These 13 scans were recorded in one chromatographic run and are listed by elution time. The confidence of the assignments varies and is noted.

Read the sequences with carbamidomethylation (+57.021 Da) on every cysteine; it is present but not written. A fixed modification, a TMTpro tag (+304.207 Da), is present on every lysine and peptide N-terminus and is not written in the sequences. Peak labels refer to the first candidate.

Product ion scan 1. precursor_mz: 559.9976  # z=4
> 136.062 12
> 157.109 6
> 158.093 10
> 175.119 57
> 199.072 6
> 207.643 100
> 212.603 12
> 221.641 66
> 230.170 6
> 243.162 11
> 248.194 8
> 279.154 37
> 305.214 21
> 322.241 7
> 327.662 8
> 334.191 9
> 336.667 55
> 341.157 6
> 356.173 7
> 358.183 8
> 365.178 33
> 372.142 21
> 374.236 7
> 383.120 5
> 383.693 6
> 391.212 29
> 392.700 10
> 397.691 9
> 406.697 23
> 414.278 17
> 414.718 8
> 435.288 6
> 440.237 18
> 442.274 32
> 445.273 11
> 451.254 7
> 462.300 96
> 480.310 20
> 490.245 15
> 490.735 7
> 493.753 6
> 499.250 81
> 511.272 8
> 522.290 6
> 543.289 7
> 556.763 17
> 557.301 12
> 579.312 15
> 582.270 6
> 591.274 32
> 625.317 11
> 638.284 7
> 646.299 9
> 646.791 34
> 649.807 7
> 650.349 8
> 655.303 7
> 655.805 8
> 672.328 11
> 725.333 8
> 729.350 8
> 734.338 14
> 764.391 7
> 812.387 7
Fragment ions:
  175.119 y1
  334.191 y6^2
  391.212 y7^2
  499.250 y9^2
  556.763 y10^2
  442.274 b1
  221.641 b1^2
  557.301 b2
  279.154 b2^2
  672.328 b3
  336.667 b3^2
  729.350 b4
  365.178 b4^2
  157.109 y1-H2O
  158.093 y1-NH3
  451.254 y3-NH3
  522.290 y4-NH3
  579.312 y5-NH3
  650.349 y6-NH3
  764.391 y7-NH3
  490.245 y9-H2O^2
  490.735 y9-NH3^2
  591.274 y11-H3PO4^2
  655.303 y12-H3PO4^2
  734.338 y14-H3PO4^2
  327.662 b3-H2O^2
  356.173 b4-H2O^2
  812.387 b5-H2O
  406.697 b5-H2O^2
  414.278 a1
  305.214 intact tag
  655.805 y12-H3PO4^2+i
Peptide call: HDDGTQS[+79.9663]DSENAGAHRR
Probability correct: 0.80
Alternative assignments: HDDGT[+79.9663]QSDSENAGAHRR (0.10); HDDGTQSDS[+79.9663]ENAGAHRR (0.05)
The site of the modification is ambiguous.
Source protein: Centrosomal protein of 170 kDa (Cep170, Q6A065); Organism: Mus musculus; Observed mass: 2235.961 Da

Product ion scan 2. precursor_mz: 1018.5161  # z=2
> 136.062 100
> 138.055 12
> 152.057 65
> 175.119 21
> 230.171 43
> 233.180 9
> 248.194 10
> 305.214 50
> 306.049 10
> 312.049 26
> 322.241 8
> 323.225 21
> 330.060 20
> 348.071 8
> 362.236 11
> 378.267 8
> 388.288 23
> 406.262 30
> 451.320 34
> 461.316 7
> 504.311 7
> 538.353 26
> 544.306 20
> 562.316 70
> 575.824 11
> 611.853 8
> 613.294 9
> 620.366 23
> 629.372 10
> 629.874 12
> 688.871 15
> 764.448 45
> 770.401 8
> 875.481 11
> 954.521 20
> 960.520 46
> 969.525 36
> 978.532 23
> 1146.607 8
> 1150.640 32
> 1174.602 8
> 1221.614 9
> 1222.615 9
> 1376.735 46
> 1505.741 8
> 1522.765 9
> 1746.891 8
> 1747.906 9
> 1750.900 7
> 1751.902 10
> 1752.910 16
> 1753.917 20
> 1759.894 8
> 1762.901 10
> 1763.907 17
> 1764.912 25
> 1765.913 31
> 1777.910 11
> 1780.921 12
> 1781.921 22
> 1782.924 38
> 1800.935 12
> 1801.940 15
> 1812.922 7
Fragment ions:
  451.320 y1
  538.353 y2
  764.448 y4
  1150.640 y7
  575.824 y7^2
  1376.735 y9
  688.871 y9^2
  406.262 b1
  875.481 y5-H2O
  562.316 b3-H3PO4
  1174.602 b8-H3PO4
  378.267 a1
  969.525 precursor-H3PO4^2
  613.294 int(PETRE)
  305.214 intact tag
Peptide call: TSS[+79.9663]PETREPESK
Probability correct: 0.98
Alternative assignments: none close
Mods: phosphorylation on S3; Molecular formula: C70[13C]14H141N18[15N]4O33P; Monoisotopic mass: 2035.0120 Da; Matched intensity: 33%; Bond coverage: 6 of 11; Source protein: Symplekin (Sympk, Q80X82); Organism: Mus musculus; Observed mass: 2035.018 Da

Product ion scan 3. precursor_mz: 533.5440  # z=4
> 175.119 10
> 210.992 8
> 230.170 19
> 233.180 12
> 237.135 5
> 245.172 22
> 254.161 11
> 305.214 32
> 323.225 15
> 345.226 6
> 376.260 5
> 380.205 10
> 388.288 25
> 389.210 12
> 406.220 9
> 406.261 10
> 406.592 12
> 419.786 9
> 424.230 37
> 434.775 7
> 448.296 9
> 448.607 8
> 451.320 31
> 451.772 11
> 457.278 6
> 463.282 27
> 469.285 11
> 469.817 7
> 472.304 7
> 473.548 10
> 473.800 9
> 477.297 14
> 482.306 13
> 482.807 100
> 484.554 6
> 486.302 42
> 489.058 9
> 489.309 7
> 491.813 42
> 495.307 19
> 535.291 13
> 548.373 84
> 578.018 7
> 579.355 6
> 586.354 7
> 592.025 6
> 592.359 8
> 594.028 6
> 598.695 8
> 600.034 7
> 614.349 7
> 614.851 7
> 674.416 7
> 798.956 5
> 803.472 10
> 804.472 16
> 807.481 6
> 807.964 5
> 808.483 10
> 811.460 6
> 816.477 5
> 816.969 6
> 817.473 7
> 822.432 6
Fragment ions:
  451.320 y1
  548.373 y2
  535.291 y6^2
  406.261 b1
  419.786 b2^2
  448.296 b3^2
  486.302 y6-H3PO4^2
  482.807 b4-H3PO4^2
  305.214 intact tag
Peptide call: TKGS[+79.9663]PRTS[+79.9663]PK
Probability correct: 0.85
Alternative assignments: TKGS[+79.9663]PRT[+79.9663]SPK (0.10)
The site of the modification is ambiguous.
Mods: phosphorylation on S4 and phosphorylation on S8; Molecular formula: C68[13C]21H156N18[15N]6O30P2; Monoisotopic mass: 2130.1421 Da; Matched intensity: 36%; Bond coverage: 6 of 9; Source protein: Enhancer of mRNA-decapping protein 4 (Edc4, Q3UJB9); Organism: Mus musculus; Observed mass: 2130.147 Da

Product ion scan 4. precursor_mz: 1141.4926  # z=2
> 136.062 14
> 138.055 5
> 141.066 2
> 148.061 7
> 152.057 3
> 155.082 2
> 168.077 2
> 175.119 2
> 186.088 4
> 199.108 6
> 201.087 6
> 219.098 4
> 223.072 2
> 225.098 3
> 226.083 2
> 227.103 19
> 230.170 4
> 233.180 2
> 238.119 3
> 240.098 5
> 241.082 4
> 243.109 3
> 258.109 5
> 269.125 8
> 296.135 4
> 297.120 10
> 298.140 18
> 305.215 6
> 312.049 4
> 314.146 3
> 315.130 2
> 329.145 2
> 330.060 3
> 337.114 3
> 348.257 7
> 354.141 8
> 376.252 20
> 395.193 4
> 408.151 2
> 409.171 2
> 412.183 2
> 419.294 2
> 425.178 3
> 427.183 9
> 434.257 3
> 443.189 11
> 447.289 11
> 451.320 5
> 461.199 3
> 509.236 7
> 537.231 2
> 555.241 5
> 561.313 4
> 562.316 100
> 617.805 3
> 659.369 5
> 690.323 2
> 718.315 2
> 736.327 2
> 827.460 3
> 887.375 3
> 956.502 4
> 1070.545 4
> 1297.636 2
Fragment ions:
  148.061 y1
  219.098 y2
  461.199 y5
  887.375 y9
  376.252 b1
  447.289 b2
  562.316 b3
  659.369 b4
  827.460 b6
  956.502 b7
  1070.545 b8
  201.087 y2-H2O
  258.109 y3-H2O
  315.130 y4-H2O
  443.189 y5-H2O
  1297.636 b11-H3PO4
  348.257 a1
  419.294 a2
  186.088 int(QG)
  199.108 int(PE-CO)
  227.103 int(PE)
  243.109 int(QGG)
  298.140 int(PAE)
  314.146 int(QGGA)
  329.145 int(AEQ)
  395.193 int(PPAE)
  412.183 int(PAEN)
  427.183 int(PEAE)
  509.236 int(PPAEN)
  555.241 int(PEAEQ)
  305.215 intact tag
Peptide call: AADPPAENSS[+79.9663]APEAEQGGAE
Probability correct: 0.50
Alternative assignments: AADPPAENS[+79.9663]SAPEAEQGGAE (0.45)
The site of the modification is ambiguous.
Source protein: Y-box-binding protein 1 (Ybx1, P62960); Organism: Mus musculus; Observed mass: 2280.971 Da

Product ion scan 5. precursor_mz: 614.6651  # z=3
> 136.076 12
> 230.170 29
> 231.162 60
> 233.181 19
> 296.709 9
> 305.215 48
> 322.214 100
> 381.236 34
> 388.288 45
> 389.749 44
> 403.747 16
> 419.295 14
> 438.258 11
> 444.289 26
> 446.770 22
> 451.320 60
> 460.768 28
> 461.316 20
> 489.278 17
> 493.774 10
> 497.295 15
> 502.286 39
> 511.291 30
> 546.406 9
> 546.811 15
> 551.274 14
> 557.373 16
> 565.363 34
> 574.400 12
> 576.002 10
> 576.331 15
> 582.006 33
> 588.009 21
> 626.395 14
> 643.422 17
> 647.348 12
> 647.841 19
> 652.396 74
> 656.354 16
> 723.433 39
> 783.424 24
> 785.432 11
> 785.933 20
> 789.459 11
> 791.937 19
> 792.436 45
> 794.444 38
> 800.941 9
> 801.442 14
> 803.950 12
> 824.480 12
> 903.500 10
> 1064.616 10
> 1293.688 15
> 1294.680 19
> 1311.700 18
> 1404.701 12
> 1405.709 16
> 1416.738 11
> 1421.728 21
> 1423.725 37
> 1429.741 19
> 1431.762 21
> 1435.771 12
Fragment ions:
  451.320 y1
  565.363 y2
  652.396 y3
  723.433 y4
  824.480 y5
  461.316 b1
  231.162 b1^2
  574.400 b2
  557.373 b2-NH3
  643.422 b3-H3PO4
  322.214 b3-H3PO4^2
  403.747 b4-H3PO4^2
  460.768 b5-H3PO4^2
  511.291 b6-H3PO4^2
  551.274 b6-H2O^2
  546.811 b7-H3PO4^2
  1293.688 b9-H3PO4
  647.348 b9-H3PO4^2
  546.406 a2
  582.006 precursor-H3PO4^3
  136.076 immonium Y
  305.215 intact tag
Peptide call: RLS[+79.9663]YNTASNK
Probability correct: 0.99
Alternative assignments: none close
Mods: phosphorylation on S3; Molecular formula: C64[13C]14H131N18[15N]4O26P; Monoisotopic mass: 1840.9694 Da; Matched intensity: 45%; Bond coverage: 7 of 9; Source protein: Large ribosomal subunit protein eL34 (Rpl34, Q9D1R9); Organism: Mus musculus; Observed mass: 1840.973 Da

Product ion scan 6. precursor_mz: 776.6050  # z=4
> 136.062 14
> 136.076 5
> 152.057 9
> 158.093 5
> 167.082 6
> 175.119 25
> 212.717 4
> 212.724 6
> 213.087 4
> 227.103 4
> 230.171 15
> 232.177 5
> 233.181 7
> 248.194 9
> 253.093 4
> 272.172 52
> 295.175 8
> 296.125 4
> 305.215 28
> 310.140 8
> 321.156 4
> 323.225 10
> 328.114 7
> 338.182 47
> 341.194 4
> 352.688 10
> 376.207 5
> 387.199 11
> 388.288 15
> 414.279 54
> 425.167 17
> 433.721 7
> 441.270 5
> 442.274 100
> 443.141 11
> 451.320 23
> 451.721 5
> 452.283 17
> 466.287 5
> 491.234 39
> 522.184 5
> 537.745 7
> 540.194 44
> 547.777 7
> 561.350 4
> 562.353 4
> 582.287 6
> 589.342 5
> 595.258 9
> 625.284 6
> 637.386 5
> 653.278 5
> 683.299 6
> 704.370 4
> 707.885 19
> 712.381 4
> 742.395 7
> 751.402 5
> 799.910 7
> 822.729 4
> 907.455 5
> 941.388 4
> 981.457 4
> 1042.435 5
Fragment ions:
  175.119 y1
  272.172 y2
  442.274 b1
  751.402 b4
  376.207 b4^2
  433.721 b5^2
  981.457 b6
  491.234 b6^2
  547.777 b7^2
  158.093 y1-NH3
  341.194 y3-H3PO4
  466.287 y6-H3PO4^2
  707.885 y10-H3PO4^2
  582.287 b8-H3PO4^2
  414.279 a1
  213.087 int(PD)
  227.103 int(PE)
  310.140 int(PPD)
  328.114 int(PDD)
  425.167 int(PPDD)
  443.141 int(PDDD)
  540.194 int(PPDDD)
  653.278 int(PPDDDL)
  305.215 intact tag
Peptide call: HPPDDDLS[+79.9663]QDSPEQEASKS[+79.9663]PR
Probability correct: 0.50
Alternative assignments: HPPDDDLSQDS[+79.9663]PEQEASKS[+79.9663]PR (0.45)
The site of the modification is ambiguous.
Source protein: Forkhead box protein J2 (Foxj2, Q9ES18); Organism: Mus musculus; Observed mass: 3102.391 Da

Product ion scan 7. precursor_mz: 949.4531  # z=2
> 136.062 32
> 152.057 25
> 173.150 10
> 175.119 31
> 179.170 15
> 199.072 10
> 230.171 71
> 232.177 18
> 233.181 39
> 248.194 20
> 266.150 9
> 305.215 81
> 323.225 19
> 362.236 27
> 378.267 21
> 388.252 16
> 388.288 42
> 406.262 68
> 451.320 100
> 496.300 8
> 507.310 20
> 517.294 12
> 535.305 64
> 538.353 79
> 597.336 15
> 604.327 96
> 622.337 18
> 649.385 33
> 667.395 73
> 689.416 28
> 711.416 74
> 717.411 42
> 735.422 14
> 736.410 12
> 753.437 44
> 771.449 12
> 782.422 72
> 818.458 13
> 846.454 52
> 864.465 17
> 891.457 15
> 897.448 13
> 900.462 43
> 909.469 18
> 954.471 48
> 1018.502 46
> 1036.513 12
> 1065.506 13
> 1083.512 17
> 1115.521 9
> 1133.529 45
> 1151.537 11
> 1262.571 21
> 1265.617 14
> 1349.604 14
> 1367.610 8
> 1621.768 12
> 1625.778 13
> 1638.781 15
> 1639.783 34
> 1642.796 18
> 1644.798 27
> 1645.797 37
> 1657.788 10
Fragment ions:
  451.320 y1
  538.353 y2
  667.395 y3
  782.422 y4
  897.448 y5
  954.471 y6
  1083.512 y7
  406.262 b1
  535.305 b2
  649.385 y3-H2O
  1065.506 y7-H2O
  1265.617 y9-H3PO4
  517.294 b2-H2O
  604.327 b3-H3PO4
  717.411 b4-H3PO4
  846.454 b5-H3PO4
  1018.502 b7-H3PO4
  1133.529 b8-H3PO4
  1262.571 b9-H3PO4
  1349.604 b10-H3PO4
  378.267 a1
  507.310 a2
  900.462 precursor-H3PO4^2
  305.215 intact tag
Peptide call: TES[+79.9663]LEGDDESK
Probability correct: 0.99
Alternative assignments: none close
Mods: phosphorylation on S3; Molecular formula: C63[13C]14H127N14[15N]4O34P; Monoisotopic mass: 1896.8851 Da; Matched intensity: 55%; Bond coverage: 9 of 10; Source protein: Zinc finger CCCH domain-containing protein 13 (Zc3h13, E9Q784); Organism: Mus musculus; Observed mass: 1896.892 Da

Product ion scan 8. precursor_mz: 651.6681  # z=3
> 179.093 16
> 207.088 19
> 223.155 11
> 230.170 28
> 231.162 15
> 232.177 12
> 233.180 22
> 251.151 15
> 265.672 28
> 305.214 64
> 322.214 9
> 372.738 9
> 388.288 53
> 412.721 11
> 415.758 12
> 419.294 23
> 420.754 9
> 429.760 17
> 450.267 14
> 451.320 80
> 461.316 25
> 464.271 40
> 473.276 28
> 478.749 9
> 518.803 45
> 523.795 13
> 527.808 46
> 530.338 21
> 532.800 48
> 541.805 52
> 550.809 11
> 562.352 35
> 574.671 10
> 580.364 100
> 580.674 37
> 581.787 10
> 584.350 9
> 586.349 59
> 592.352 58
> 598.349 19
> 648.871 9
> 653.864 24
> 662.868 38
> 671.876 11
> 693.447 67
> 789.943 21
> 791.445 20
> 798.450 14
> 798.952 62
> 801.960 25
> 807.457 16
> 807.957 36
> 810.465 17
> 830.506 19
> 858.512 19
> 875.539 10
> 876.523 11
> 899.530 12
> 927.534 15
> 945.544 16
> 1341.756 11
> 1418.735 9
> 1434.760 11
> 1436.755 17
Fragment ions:
  451.320 y1
  580.364 y2
  693.447 y3
  830.506 y4
  415.758 y4^2
  461.316 b1
  231.162 b1^2
  478.749 b5^2
  562.352 y2-H2O
  899.530 y5-H3PO4
  450.267 y5-H3PO4^2
  530.338 b2-H3PO4
  265.672 b2-H3PO4^2
  322.214 b3-H3PO4^2
  372.738 b4-H3PO4^2
  412.721 b4-H2O^2
  858.512 b5-H3PO4
  429.760 b5-H3PO4^2
  581.787 b7-H3PO4^2
  305.214 intact tag
Peptide call: RS[+79.9663]LTNS[+79.9663]HLEK
Probability correct: 0.99
Alternative assignments: none close
Mods: phosphorylation on S2 and phosphorylation on S6; Molecular formula: C65[13C]14H137N19[15N]4O29P2; Monoisotopic mass: 1951.9779 Da; Matched intensity: 35%; Bond coverage: 6 of 9; Source protein: Sodium-coupled neutral amino acid symporter 1 (Slc38a1, Q8K2P7); Organism: Mus musculus; Observed mass: 1951.982 Da

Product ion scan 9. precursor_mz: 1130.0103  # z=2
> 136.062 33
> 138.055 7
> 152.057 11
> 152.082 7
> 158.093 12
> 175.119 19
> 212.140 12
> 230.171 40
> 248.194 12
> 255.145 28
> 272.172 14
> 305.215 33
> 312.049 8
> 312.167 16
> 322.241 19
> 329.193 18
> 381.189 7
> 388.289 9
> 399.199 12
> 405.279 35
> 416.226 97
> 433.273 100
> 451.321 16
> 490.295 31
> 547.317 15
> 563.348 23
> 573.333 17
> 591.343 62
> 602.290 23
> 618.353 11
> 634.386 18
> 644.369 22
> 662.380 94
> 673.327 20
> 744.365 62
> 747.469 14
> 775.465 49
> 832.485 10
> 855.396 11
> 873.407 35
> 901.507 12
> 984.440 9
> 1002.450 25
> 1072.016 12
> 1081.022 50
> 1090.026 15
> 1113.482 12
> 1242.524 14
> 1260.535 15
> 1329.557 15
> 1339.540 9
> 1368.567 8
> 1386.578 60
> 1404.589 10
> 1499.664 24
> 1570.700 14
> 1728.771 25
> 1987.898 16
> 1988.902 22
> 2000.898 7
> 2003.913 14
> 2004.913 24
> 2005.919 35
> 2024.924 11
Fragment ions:
  175.119 y1
  272.172 y2
  329.193 y3
  416.226 y4
  602.290 y6
  673.327 y7
  744.365 y8
  873.407 y9
  1002.450 y10
  1260.535 y12
  433.273 b1
  490.295 b2
  591.343 b3
  662.380 b4
  775.465 b5
  832.485 b6
  158.093 y1-NH3
  255.145 y2-NH3
  312.167 y3-NH3
  399.199 y4-NH3
  855.396 y9-H2O
  984.440 y10-H2O
  1113.482 y11-H2O
  1242.524 y12-H2O
  1329.557 y13-H3PO4
  1386.578 y14-H3PO4
  1499.664 y15-H3PO4
  1570.700 y16-H3PO4
  1728.771 y18-H3PO4
  573.333 b3-H2O
  644.369 b4-H2O
  901.507 b7-H3PO4
  405.279 a1
  563.348 a3
  634.386 a4
  747.469 a5
  1081.022 precursor-H3PO4^2
  305.215 intact tag
Peptide call: QGTAIGS[+79.9663]EEEEAAGESGPR
Probability correct: 0.99
Alternative assignments: none close
Mods: phosphorylation on S7; Molecular formula: C82[13C]7H145N24[15N]2O40P; Monoisotopic mass: 2258.0025 Da; Matched intensity: 75%; Bond coverage: 16 of 18; Source protein: G patch domain-containing protein 4 (Gpatch4, Q3TFK5); Organism: Mus musculus; Observed mass: 2258.006 Da

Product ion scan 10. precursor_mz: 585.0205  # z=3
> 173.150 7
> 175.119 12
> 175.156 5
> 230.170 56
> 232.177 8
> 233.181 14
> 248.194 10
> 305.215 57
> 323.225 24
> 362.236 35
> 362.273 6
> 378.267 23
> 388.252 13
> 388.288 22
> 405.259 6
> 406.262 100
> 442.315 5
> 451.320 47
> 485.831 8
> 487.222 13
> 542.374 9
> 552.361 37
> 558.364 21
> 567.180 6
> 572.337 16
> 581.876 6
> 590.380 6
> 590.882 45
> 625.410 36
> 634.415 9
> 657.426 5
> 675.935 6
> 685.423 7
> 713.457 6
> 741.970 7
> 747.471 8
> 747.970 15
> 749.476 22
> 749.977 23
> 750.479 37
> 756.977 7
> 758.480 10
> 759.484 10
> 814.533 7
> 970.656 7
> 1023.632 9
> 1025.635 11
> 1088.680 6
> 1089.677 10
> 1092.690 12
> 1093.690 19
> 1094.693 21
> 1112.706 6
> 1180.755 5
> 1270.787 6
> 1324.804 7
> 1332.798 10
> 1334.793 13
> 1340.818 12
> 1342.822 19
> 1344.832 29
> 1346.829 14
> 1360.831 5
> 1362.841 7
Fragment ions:
  451.320 y1
  442.315 y2^2
  970.656 y3
  485.831 y3^2
  542.374 y4^2
  406.262 b1
  625.410 y6-H3PO4^2
  572.337 b3-H3PO4
  685.423 b4-H3PO4
  378.267 a1
  552.361 precursor-H3PO4^3
  305.215 intact tag
Peptide call: TPS[+79.9663]ISKK
Probability correct: 0.98
Alternative assignments: none close
Mods: phosphorylation on S3; Molecular formula: C57[13C]21H137N12[15N]6O23P; Monoisotopic mass: 1752.0368 Da; Matched intensity: 33%; Bond coverage: 5 of 6; Source protein: Rho GTPase-activating protein 45 (Arhgap45, Q3TBD2); Organism: Mus musculus; Observed mass: 1752.040 Da

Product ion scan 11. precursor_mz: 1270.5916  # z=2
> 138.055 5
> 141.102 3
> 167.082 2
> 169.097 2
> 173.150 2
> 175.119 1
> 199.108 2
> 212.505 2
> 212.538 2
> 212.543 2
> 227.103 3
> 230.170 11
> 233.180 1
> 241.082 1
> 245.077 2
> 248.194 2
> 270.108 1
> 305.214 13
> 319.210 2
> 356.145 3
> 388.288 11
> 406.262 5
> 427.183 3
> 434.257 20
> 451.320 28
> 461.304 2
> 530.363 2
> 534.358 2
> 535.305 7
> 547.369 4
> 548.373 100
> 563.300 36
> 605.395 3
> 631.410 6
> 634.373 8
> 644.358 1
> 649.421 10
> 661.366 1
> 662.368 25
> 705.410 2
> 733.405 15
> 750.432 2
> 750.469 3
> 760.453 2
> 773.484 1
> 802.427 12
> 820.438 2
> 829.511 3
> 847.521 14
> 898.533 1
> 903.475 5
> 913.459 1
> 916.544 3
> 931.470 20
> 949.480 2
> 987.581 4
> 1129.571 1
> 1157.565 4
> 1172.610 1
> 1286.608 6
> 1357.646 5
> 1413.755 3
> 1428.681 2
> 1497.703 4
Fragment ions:
  451.320 y1
  548.373 y2
  649.421 y3
  750.469 y4
  847.521 y5
  434.257 b1
  563.300 b2
  662.368 b3
  733.405 b4
  530.363 y2-H2O
  631.410 y3-H2O
  829.511 y5-H2O
  916.544 y6-H3PO4
  987.581 y7-H3PO4
  1413.755 y11-H3PO4
  644.358 b3-H2O
  802.427 b5-H3PO4
  931.470 b6-H3PO4
  1157.565 b8-H3PO4
  1286.608 b9-H3PO4
  1357.646 b10-H3PO4
  1428.681 b11-H3PO4
  406.262 a1
  535.305 a2
  634.373 a3
  705.410 a4
  199.108 int(PT)
  227.103 int(EP)
  356.145 int(EPE)
  427.183 int(PEEA)
  305.214 intact tag
Peptide call: EEVAS[+79.9663]EPEEAAS[+79.9663]PTTPK
Probability correct: 0.99
Alternative assignments: none close
Mods: phosphorylation on S5 and phosphorylation on S12; Molecular formula: C90[13C]14H170N20[15N]4O44P2; Monoisotopic mass: 2539.1629 Da; Matched intensity: 80%; Bond coverage: 9 of 16; Source protein: Nucleolar protein 56 (Nop56, Q9D6Z1); Organism: Mus musculus; Observed mass: 2539.169 Da

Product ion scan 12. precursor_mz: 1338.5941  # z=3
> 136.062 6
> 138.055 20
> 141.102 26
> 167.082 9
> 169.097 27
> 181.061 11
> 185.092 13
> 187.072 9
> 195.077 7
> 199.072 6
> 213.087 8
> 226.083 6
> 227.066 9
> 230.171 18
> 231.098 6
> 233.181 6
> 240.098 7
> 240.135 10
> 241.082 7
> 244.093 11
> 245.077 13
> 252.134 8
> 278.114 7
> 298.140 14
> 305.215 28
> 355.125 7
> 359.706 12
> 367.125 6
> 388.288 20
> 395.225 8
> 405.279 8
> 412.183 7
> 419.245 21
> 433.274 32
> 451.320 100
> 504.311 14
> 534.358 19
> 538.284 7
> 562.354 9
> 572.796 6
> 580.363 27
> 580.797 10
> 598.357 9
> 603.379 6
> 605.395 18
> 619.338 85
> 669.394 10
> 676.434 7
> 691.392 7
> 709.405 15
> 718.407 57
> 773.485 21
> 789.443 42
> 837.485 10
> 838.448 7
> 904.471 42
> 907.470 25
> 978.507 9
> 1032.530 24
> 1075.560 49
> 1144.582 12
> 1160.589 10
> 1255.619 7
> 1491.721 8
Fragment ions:
  451.320 y1
  580.363 y2
  709.405 y3
  838.448 y4
  433.274 b1
  504.311 b2
  619.338 b3
  718.407 b4
  789.443 b5
  904.471 b6
  1032.530 b7
  1160.589 b8
  1491.721 b11
  562.354 y2-H2O
  691.392 y3-H2O
  907.470 y5-H3PO4
  978.507 y6-H3PO4
  1075.560 y7-H3PO4
  538.284 y7-H3PO4^2
  405.279 a1
  141.102 int(PA-CO)
  169.097 int(PA)
  187.072 int(AD)
  213.087 int(TE-H2O)
  231.098 int(TE)
  244.093 int(DQ)
  298.140 int(PAE)
  412.183 int(PAEN)
  305.215 intact tag
Peptide call: QADVADQQTTELPAENGETENQS[+79.9663]PAS[+79.9663]EEEK
Probability correct: 0.90
Alternative assignments: none close
Mods: phosphorylation on S23 and phosphorylation on S26; Molecular formula: C146[13C]14H257N39[15N]4O72P2; Monoisotopic mass: 4012.7597 Da; Matched intensity: 66%; Bond coverage: 13 of 29; Source protein: Non-histone chromosomal protein HMG-14 (Hmgn1, P18608); Organism: Mus musculus; Observed mass: 4012.760 Da

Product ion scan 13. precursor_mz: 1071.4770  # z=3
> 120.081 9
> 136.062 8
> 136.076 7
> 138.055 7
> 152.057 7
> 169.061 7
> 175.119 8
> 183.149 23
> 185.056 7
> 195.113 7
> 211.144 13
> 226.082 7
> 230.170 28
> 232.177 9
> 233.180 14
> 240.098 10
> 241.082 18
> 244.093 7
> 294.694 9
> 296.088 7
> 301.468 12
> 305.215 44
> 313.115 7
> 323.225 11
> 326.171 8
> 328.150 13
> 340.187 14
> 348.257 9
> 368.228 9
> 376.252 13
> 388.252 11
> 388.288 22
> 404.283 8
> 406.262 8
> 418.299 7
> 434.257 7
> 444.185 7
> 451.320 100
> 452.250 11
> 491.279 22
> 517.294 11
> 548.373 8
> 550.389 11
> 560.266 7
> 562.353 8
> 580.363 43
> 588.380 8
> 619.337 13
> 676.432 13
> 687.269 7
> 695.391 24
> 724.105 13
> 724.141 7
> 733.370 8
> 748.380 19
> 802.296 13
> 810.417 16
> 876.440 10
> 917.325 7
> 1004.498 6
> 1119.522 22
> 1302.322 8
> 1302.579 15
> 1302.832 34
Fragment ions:
  451.320 y1
  580.363 y2
  695.391 y3
  810.417 y4
  376.252 b1
  491.279 b2
  619.337 b3
  748.380 b4
  876.440 b5
  1004.498 b6
  1119.522 b7
  562.353 y2-H2O
  348.257 a1
  326.171 int(DPL)
  340.187 int(PLE)
  136.076 immonium Y
  305.215 intact tag
Peptide call: ADQEQQDPLEYLQS[+79.9663]DEEDDEK
Probability correct: 0.70
Alternative assignments: ADQEQQDPLEY[+79.9663]LQSDEEDDEK (0.20)
The site of the modification is ambiguous.
Source protein: Zinc finger protein 367 (Znf367, Q0VDT2); Organism: Mus musculus; Observed mass: 3211.409 Da

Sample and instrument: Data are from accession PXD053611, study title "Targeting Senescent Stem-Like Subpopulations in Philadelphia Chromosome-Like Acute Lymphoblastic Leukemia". Taxon: Mus musculus. The study looks for mechanisms of therapeutic escape in CRLF2-rearranged Ph-like acute lymphoblastic leukemia patient-derived xenografts treated in vivo with the JAK inhibitor ruxolitinib. Leukemia cells harvested at five treatment timepoints from two xenograft models were combined in one TMT16 phosphoproteomics pool. The pool was fractionated, and each run is one fraction. Sample conditions: run type: fraction series; material: leukemia cells from xenograft; health: CRLF2-rearranged Ph-like B-cell acute lymphoblastic leukemia; treatment: ruxolitinib in vivo; extract: TiO2 phosphopeptide enrichment; mixed channels: ruxolitinib 0, 3, 7, 28, 56 days in two xenograft models; fraction: 5. The sample was digested using trypsin. The fragmentation method was HCD, and the measurements were made on Q Exactive HF.